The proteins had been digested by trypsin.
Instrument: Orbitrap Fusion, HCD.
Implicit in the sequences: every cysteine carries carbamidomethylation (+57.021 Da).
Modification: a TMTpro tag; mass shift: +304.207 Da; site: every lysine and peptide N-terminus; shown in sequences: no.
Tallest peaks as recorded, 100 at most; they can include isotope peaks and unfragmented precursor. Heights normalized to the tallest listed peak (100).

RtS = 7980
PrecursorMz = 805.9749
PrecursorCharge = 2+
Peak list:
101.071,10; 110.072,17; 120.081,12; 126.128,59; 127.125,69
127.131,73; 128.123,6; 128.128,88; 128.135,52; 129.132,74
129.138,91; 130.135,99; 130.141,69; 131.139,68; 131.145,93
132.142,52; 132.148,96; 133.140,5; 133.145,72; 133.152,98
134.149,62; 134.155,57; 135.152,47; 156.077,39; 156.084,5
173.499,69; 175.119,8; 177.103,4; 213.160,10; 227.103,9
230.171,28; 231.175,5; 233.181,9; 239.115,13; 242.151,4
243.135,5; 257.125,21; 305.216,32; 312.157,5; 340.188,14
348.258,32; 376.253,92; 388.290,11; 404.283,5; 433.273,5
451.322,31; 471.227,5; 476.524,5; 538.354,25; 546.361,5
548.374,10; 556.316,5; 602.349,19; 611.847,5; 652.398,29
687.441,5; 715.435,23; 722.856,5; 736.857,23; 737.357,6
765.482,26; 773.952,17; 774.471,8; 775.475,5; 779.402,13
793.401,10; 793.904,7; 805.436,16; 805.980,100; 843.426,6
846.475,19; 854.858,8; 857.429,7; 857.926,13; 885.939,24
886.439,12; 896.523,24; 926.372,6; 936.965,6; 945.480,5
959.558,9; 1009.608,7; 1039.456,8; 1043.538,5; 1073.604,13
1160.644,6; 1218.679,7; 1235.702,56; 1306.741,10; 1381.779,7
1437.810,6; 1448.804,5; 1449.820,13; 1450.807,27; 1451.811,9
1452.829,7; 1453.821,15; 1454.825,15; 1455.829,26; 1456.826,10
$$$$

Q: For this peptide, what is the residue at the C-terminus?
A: Lysine [K].

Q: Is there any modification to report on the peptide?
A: No, there is none to report.

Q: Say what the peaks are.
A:
| m/z | ion |
|---|---|
| 451.322 | y1 +K |
| 538.354 | y2 +S |
| 652.398 | y3 +N |
| 765.482 | y4 +L |
| 896.523 | y5 +M |
| 1009.608 | y6 +I |
| 1235.702 | y8 +PE |
| 376.253 | b1 +A |
| 602.349 | b3 +PE |
| 715.435 | b4 +I |
| 846.475 | b5 +M |
| 959.558 | b6 +L |
| 1073.604 | b7 +N |
| 1160.644 | b8 +S |
| 1218.679 | y8-NH3 |
| 348.258 | a1 |
| 687.441 | a4 |
| 805.980 | p(2+) |
| 340.188 | internal PEI |
| 471.227 | internal PEIM |
| 305.216 | cleaved tag |
| 126.128 | reporter |
| 127.125 | reporter |
| 127.131 | reporter |
| 128.123 | reporter |
| 128.128 | reporter |
| 128.135 | reporter |
| 129.132 | reporter |
| 129.138 | reporter |
| 130.135 | reporter |
| 130.141 | reporter |
| 131.139 | reporter |
| 131.145 | reporter |
| 132.142 | reporter |
| 132.148 | reporter |
| 133.140 | reporter |
| 133.145 | reporter |
| 133.152 | reporter |
| 134.149 | reporter |
| 134.155 | reporter |
| 135.152 | reporter |

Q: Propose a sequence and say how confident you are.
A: APEIMLNSK, very strong

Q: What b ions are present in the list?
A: b1, b3, b4, b5, b6, b7 and b8.

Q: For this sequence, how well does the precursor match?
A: From the calculated m/z, 805.9752, an error of -0.4 ppm follows.

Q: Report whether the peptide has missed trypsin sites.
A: No, none.